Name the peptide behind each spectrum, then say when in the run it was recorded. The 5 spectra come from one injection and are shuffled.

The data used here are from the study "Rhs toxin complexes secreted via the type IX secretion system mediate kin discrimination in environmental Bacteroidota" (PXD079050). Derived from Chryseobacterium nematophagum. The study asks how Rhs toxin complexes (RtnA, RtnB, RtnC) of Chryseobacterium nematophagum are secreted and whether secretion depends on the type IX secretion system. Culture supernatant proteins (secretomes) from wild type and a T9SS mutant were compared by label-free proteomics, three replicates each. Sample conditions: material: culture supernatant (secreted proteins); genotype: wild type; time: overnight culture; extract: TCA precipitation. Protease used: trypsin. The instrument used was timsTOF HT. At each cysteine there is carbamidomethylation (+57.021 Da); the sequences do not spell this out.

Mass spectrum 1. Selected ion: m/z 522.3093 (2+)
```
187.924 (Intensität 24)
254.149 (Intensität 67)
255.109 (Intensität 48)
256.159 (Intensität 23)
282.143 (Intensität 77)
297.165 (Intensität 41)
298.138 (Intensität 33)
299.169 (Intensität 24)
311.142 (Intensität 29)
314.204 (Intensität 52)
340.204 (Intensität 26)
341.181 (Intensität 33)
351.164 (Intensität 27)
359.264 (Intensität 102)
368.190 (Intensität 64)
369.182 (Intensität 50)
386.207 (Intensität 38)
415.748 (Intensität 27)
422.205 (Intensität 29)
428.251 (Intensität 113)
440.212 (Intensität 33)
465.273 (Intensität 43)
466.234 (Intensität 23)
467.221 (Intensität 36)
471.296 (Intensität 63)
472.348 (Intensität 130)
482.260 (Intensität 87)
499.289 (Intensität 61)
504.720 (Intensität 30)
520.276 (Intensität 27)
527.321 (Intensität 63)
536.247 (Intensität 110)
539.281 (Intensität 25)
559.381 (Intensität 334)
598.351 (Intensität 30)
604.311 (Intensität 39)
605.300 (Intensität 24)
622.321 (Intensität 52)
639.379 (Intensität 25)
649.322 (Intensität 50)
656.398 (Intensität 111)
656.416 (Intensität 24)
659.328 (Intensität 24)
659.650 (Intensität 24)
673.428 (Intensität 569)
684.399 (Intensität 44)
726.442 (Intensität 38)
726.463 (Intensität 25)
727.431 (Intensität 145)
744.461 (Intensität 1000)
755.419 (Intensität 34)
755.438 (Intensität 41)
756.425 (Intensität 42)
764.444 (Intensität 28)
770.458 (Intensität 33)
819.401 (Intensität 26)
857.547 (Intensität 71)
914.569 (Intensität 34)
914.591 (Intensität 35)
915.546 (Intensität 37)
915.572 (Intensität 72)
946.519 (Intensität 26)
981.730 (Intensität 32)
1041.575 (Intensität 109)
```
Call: EGIANSILVK
Estimated confidence: 0.99
Runners-up: none
Annotation:
```
187.924 (Intensität 24) "?"
254.149 (Intensität 67) "?"
255.109 (Intensität 48) "?"
256.159 (Intensität 23) "?"
282.143 (Intensität 77) "b3-H2O+"
297.165 (Intensität 41) "?"
298.138 (Intensität 33) "?"
299.169 (Intensität 24) "int(IAN)"
311.142 (Intensität 29) "?"
314.204 (Intensität 52) "?"
340.204 (Intensität 26) "?"
341.181 (Intensität 33) "?"
351.164 (Intensität 27) "?"
359.264 (Intensität 102) "y3+"
368.190 (Intensität 64) "?"
369.182 (Intensität 50) "?"
386.207 (Intensität 38) "int(IANS)"
415.748 (Intensität 27) "?"
422.205 (Intensität 29) "?"
428.251 (Intensität 113) "int(NSIL)"
440.212 (Intensität 33) "?"
465.273 (Intensität 43) "?"
466.234 (Intensität 23) "?"
467.221 (Intensität 36) "b5-H2O+"
471.296 (Intensität 63) "?"
472.348 (Intensität 130) "y4+"
482.260 (Intensität 87) "?"
499.289 (Intensität 61) "?"
504.720 (Intensität 30) "?"
520.276 (Intensität 27) "?"
527.321 (Intensität 63) "?"
536.247 (Intensität 110) "?"
539.281 (Intensität 25) "?"
559.381 (Intensität 334) "y5+"
598.351 (Intensität 30) "?"
604.311 (Intensität 39) "?"
605.300 (Intensität 24) "?"
622.321 (Intensität 52) "?"
639.379 (Intensität 25) "?"
649.322 (Intensität 50) "?"
656.398 (Intensität 111) "y6-NH3+"
656.416 (Intensität 24) "?"
659.328 (Intensität 24) "?"
659.650 (Intensität 24) "?"
673.428 (Intensität 569) "y6+"
684.399 (Intensität 44) "?"
726.442 (Intensität 38) "y7-H2O+"
726.463 (Intensität 25) "?"
727.431 (Intensität 145) "y7-NH3+"
744.461 (Intensität 1000) "y7+"
755.419 (Intensität 34) "?"
755.438 (Intensität 41) "?"
756.425 (Intensität 42) "?"
764.444 (Intensität 28) "?"
770.458 (Intensität 33) "?"
819.401 (Intensität 26) "?"
857.547 (Intensität 71) "y8+"
914.569 (Intensität 34) "y9+"
914.591 (Intensität 35) "?"
915.546 (Intensität 37) "?"
915.572 (Intensität 72) "?"
946.519 (Intensität 26) "?"
981.730 (Intensität 32) "?"
1041.575 (Intensität 109) "?"
```
Eluted at 34.9 min

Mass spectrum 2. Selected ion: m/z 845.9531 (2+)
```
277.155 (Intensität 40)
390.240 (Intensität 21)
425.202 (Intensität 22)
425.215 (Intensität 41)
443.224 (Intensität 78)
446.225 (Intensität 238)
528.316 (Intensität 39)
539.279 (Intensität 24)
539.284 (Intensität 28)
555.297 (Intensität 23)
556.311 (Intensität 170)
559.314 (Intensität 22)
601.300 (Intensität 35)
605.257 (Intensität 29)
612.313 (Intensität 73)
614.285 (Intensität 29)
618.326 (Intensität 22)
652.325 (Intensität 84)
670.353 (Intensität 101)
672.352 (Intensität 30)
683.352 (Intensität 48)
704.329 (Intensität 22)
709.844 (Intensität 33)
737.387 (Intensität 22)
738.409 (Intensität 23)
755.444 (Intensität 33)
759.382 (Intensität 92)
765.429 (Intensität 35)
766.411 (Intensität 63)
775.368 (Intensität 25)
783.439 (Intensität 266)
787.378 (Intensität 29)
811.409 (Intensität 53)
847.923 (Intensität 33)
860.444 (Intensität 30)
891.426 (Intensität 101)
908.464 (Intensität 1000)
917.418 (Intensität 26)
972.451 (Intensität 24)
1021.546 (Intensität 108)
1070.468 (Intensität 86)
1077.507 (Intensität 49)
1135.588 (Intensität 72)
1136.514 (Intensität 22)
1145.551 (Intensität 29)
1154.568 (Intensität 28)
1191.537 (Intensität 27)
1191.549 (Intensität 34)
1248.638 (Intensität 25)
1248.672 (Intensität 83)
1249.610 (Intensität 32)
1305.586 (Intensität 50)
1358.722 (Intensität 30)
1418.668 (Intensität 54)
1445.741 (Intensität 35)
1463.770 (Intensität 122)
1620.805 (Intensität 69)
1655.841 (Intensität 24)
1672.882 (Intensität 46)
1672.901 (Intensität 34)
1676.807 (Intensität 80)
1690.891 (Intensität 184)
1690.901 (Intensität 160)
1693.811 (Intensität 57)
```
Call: NISQLNIPQAGGGFFK
Estimated confidence: 0.99
Runners-up: none
Annotation:
```
277.155 (Intensität 40) "y2-NH3+"
390.240 (Intensität 21) "?"
425.202 (Intensität 22) "?"
425.215 (Intensität 41) "b4-H2O+"
443.224 (Intensität 78) "b4+"
446.225 (Intensität 238) "y9-NH3++"
528.316 (Intensität 39) "a5+"
539.279 (Intensität 24) "?"
539.284 (Intensität 28) "b5-NH3+"
555.297 (Intensität 23) "y5+"
556.311 (Intensität 170) "b5+"
559.314 (Intensität 22) "?"
601.300 (Intensität 35) "?"
605.257 (Intensität 29) "?"
612.313 (Intensität 73) "y6+"
614.285 (Intensität 29) "?"
618.326 (Intensität 22) "?"
652.325 (Intensität 84) "?"
670.353 (Intensität 101) "b6+"
672.352 (Intensität 30) "?"
683.352 (Intensität 48) "y7+"
704.329 (Intensität 22) "?"
709.844 (Intensität 33) "?"
737.387 (Intensität 22) "?"
738.409 (Intensität 23) "?"
755.444 (Intensität 33) "a7+"
759.382 (Intensität 92) "?"
765.429 (Intensität 35) "b7-H2O+"
766.411 (Intensität 63) "b7-NH3+"
775.368 (Intensität 25) "?"
783.439 (Intensität 266) "b7+"
787.378 (Intensität 29) "?"
811.409 (Intensität 53) "y8+"
847.923 (Intensität 33) "?"
860.444 (Intensität 30) "?"
891.426 (Intensität 101) "y9-NH3+"
908.464 (Intensität 1000) "y9+"
917.418 (Intensität 26) "?"
972.451 (Intensität 24) "?"
1021.546 (Intensität 108) "y10+"
1070.468 (Intensität 86) "?"
1077.507 (Intensität 49) "?"
1135.588 (Intensität 72) "y11+"
1136.514 (Intensität 22) "?"
1145.551 (Intensität 29) "?"
1154.568 (Intensität 28) "?"
1191.537 (Intensität 27) "?"
1191.549 (Intensität 34) "?"
1248.638 (Intensität 25) "?"
1248.672 (Intensität 83) "y12+"
1249.610 (Intensität 32) "?"
1305.586 (Intensität 50) "?"
1358.722 (Intensität 30) "?"
1418.668 (Intensität 54) "?"
1445.741 (Intensität 35) "y14-H2O+"
1463.770 (Intensität 122) "y14+"
1620.805 (Intensität 69) "?"
1655.841 (Intensität 24) "?"
1672.882 (Intensität 46) "?"
1672.901 (Intensität 34) "?"
1676.807 (Intensität 80) "?"
1690.891 (Intensität 184) "precursor+"
1690.901 (Intensität 160) "?"
1693.811 (Intensität 57) "?"
```
Eluted at 48.0 min

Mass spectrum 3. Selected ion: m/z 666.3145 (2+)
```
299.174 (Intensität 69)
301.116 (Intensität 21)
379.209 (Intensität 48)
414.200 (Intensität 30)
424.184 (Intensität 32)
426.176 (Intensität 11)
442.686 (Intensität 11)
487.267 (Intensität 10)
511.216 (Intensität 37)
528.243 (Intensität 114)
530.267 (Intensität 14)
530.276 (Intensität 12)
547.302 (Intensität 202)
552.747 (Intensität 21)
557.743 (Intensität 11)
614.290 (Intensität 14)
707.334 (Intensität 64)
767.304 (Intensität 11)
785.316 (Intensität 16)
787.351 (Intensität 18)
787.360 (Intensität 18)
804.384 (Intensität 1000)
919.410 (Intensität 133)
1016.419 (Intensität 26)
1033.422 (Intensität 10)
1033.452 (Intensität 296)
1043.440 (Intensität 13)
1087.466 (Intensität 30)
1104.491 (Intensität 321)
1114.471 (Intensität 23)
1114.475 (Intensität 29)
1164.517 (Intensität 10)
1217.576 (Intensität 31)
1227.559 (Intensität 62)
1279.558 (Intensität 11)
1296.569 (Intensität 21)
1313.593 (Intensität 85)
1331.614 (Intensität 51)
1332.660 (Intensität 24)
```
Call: NLANDPCPAGFR
Estimated confidence: 0.99
Runners-up: none
Annotation:
```
299.174 (Intensität 69) "b3+"
301.116 (Intensität 21) "int(AND)"
379.209 (Intensität 48) "y3+"
414.200 (Intensität 30) "int(LAND)"
424.184 (Intensität 32) "?"
426.176 (Intensität 11) "?"
442.686 (Intensität 11) "?"
487.267 (Intensität 10) "?"
511.216 (Intensität 37) "b5-NH3+"
528.243 (Intensität 114) "b5+"
530.267 (Intensität 14) "?"
530.276 (Intensität 12) "y5-NH3+"
547.302 (Intensität 202) "y5+"
552.747 (Intensität 21) "y10++"
557.743 (Intensität 11) "?"
614.290 (Intensität 14) "?"
707.334 (Intensität 64) "y6+"
767.304 (Intensität 11) "?"
785.316 (Intensität 16) "b7+"
787.351 (Intensität 18) "?"
787.360 (Intensität 18) "y7-NH3+"
804.384 (Intensität 1000) "y7+"
919.410 (Intensität 133) "y8+"
1016.419 (Intensität 26) "y9-NH3+"
1033.422 (Intensität 10) "?"
1033.452 (Intensität 296) "y9+"
1043.440 (Intensität 13) "?"
1087.466 (Intensität 30) "y10-NH3+"
1104.491 (Intensität 321) "y10+"
1114.471 (Intensität 23) "?"
1114.475 (Intensität 29) "?"
1164.517 (Intensität 10) "?"
1217.576 (Intensität 31) "y11+"
1227.559 (Intensität 62) "?"
1279.558 (Intensität 11) "?"
1296.569 (Intensität 21) "?"
1313.593 (Intensität 85) "?"
1331.614 (Intensität 51) "precursor+"
1332.660 (Intensität 24) "?"
```
Eluted at 30.0 min

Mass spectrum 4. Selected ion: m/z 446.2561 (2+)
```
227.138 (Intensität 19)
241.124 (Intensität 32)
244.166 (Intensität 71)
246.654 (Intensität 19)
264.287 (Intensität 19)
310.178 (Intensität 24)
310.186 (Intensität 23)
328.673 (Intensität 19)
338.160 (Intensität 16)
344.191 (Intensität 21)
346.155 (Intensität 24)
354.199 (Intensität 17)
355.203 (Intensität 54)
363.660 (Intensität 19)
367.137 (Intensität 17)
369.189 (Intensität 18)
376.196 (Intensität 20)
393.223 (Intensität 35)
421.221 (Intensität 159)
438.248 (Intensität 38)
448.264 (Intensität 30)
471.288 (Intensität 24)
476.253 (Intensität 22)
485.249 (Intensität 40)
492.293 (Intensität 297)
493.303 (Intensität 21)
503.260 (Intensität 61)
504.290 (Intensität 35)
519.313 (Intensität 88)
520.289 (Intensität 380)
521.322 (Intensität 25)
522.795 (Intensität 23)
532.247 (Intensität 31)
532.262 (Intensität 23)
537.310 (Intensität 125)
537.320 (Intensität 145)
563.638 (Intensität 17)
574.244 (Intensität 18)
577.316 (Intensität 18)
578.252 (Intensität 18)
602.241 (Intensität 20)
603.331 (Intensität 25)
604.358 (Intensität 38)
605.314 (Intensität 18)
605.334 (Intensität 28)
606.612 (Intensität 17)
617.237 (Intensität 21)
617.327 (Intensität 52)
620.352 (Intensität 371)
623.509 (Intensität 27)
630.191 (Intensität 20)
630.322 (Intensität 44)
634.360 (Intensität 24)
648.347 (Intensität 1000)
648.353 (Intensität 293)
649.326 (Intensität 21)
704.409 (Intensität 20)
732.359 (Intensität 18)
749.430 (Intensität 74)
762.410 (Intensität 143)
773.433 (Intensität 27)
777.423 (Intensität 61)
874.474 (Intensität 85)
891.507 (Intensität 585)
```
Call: TRYVQPK
Estimated confidence: 0.95
Runners-up: none
Annotation:
```
227.138 (Intensität 19) "y2-NH3+"
241.124 (Intensität 32) "?"
244.166 (Intensität 71) "y2+"
246.654 (Intensität 19) "?"
264.287 (Intensität 19) "?"
310.178 (Intensität 24) "?"
310.186 (Intensität 23) "?"
328.673 (Intensität 19) "?"
338.160 (Intensität 16) "?"
344.191 (Intensität 21) "?"
346.155 (Intensität 24) "?"
354.199 (Intensität 17) "?"
355.203 (Intensität 54) "y3-NH3+"
363.660 (Intensität 19) "?"
367.137 (Intensität 17) "?"
369.189 (Intensität 18) "?"
376.196 (Intensität 20) "?"
393.223 (Intensität 35) "a3+"
421.221 (Intensität 159) "b3+"
438.248 (Intensität 38) "?"
448.264 (Intensität 30) "?"
471.288 (Intensität 24) "y4+"
476.253 (Intensität 22) "?"
485.249 (Intensität 40) "?"
492.293 (Intensität 297) "a4+"
493.303 (Intensität 21) "?"
503.260 (Intensität 61) "b4-NH3+"
504.290 (Intensität 35) "?"
519.313 (Intensität 88) "?"
520.289 (Intensität 380) "b4+"
521.322 (Intensität 25) "?"
522.795 (Intensität 23) "?"
532.247 (Intensität 31) "?"
532.262 (Intensität 23) "?"
537.310 (Intensität 125) "?"
537.320 (Intensität 145) "?"
563.638 (Intensität 17) "?"
574.244 (Intensität 18) "?"
577.316 (Intensität 18) "?"
578.252 (Intensität 18) "?"
602.241 (Intensität 20) "?"
603.331 (Intensität 25) "?"
604.358 (Intensität 38) "?"
605.314 (Intensität 18) "?"
605.334 (Intensität 28) "?"
606.612 (Intensität 17) "?"
617.237 (Intensität 21) "?"
617.327 (Intensität 52) "y5-NH3+"
620.352 (Intensität 371) "a5+"
623.509 (Intensität 27) "?"
630.191 (Intensität 20) "?"
630.322 (Intensität 44) "?"
634.360 (Intensität 24) "y5+"
648.347 (Intensität 1000) "b5+"
648.353 (Intensität 293) "?"
649.326 (Intensität 21) "?"
704.409 (Intensität 20) "?"
732.359 (Intensität 18) "?"
749.430 (Intensität 74) "?"
762.410 (Intensität 143) "?"
773.433 (Intensität 27) "y6-NH3+"
777.423 (Intensität 61) "?"
874.474 (Intensität 85) "?"
891.507 (Intensität 585) "precursor+"
```
Eluted at 16.8 min

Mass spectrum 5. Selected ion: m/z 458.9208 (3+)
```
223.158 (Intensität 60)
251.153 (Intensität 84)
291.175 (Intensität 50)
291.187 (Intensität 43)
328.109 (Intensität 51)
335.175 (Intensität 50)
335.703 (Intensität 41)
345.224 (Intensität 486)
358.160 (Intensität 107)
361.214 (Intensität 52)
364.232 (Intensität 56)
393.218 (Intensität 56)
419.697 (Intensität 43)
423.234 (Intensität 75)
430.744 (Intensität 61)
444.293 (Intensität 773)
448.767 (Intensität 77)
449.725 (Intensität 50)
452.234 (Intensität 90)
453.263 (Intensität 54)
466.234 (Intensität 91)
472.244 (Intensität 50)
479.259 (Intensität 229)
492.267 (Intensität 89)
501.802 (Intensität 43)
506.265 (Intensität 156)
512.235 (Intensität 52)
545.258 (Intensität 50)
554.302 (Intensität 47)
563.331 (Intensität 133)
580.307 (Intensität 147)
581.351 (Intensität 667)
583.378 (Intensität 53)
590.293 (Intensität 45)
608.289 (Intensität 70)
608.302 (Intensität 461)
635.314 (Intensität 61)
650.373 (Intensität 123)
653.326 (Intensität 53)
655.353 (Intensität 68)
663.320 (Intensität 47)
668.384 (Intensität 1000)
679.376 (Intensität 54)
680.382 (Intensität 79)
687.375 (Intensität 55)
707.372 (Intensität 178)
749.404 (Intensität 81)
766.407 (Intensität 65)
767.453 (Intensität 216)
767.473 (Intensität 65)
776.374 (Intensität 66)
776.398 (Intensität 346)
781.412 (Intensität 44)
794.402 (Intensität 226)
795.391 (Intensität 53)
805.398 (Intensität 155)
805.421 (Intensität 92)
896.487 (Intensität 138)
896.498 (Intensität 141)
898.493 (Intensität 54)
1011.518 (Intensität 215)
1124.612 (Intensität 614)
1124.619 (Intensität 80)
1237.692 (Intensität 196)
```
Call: HILDEVSHVLGR
Estimated confidence: 0.99
Runners-up: none
Annotation:
```
223.158 (Intensität 60) "a2+"
251.153 (Intensität 84) "b2+"
291.175 (Intensität 50) "y5++"
291.187 (Intensität 43) "?"
328.109 (Intensität 51) "?"
335.175 (Intensität 50) "?"
335.703 (Intensität 41) "?"
345.224 (Intensität 486) "y3+"
358.160 (Intensität 107) "int(LDE)"
361.214 (Intensität 52) "?"
364.232 (Intensität 56) "b3+"
393.218 (Intensität 56) "?"
419.697 (Intensität 43) "?"
423.234 (Intensität 75) "int(VSHV)"
430.744 (Intensität 61) "?"
444.293 (Intensität 773) "y4+"
448.767 (Intensität 77) "?"
449.725 (Intensität 50) "?"
452.234 (Intensität 90) "?"
453.263 (Intensität 54) "?"
466.234 (Intensität 91) "b8++"
472.244 (Intensität 50) "?"
479.259 (Intensität 229) "b4+"
492.267 (Intensität 89) "?"
501.802 (Intensität 43) "?"
506.265 (Intensität 156) "y9++"
512.235 (Intensität 52) "?"
545.258 (Intensität 50) "?"
554.302 (Intensität 47) "?"
563.331 (Intensität 133) "?"
580.307 (Intensität 147) "a5+"
581.351 (Intensität 667) "y5+"
583.378 (Intensität 53) "?"
590.293 (Intensität 45) "b5-H2O+"
608.289 (Intensität 70) "?"
608.302 (Intensität 461) "b5+"
635.314 (Intensität 61) "?"
650.373 (Intensität 123) "y6-H2O+"
653.326 (Intensität 53) "?"
655.353 (Intensität 68) "?"
663.320 (Intensität 47) "?"
668.384 (Intensität 1000) "y6+"
679.376 (Intensität 54) "a6+"
680.382 (Intensität 79) "?"
687.375 (Intensität 55) "?"
707.372 (Intensität 178) "b6+"
749.404 (Intensität 81) "?"
766.407 (Intensität 65) "a7+"
767.453 (Intensität 216) "y7+"
767.473 (Intensität 65) "?"
776.374 (Intensität 66) "?"
776.398 (Intensität 346) "b7-H2O+"
781.412 (Intensität 44) "?"
794.402 (Intensität 226) "b7+"
795.391 (Intensität 53) "?"
805.398 (Intensität 155) "?"
805.421 (Intensität 92) "?"
896.487 (Intensität 138) "?"
896.498 (Intensität 141) "y8+"
898.493 (Intensität 54) "?"
1011.518 (Intensität 215) "y9+"
1124.612 (Intensität 614) "y10+"
1124.619 (Intensität 80) "?"
1237.692 (Intensität 196) "y11+"
```
Eluted at 42.2 min